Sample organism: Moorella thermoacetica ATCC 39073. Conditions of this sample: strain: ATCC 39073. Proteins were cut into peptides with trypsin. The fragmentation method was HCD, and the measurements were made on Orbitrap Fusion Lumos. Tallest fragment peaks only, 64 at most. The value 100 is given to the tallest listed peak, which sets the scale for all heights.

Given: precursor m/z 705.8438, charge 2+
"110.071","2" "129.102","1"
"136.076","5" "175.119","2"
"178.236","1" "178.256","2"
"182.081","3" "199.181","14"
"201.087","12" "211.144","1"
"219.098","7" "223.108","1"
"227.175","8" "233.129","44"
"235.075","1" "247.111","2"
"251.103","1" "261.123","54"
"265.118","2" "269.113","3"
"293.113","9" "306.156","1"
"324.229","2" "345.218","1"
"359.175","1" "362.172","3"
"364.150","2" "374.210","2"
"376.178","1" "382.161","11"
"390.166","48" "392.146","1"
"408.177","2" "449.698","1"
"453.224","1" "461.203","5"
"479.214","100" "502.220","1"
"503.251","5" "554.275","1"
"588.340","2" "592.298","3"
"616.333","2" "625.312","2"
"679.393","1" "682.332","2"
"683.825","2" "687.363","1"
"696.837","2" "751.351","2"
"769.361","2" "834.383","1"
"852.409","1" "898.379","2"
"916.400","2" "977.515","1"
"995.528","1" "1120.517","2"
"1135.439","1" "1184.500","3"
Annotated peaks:
182.081: y1
269.113: y2
1184.500: y11
227.175: b2
324.229: b3
679.393: b6
995.528: b10
251.103: y2-H2O
977.515: b10-H2O
199.181: a2
696.837: parent-H2O(2+)
110.071: Imm-H
136.076: Imm-Y
Potential peptides:
  LLPAHFTAGSM(+15.99)SY [70%]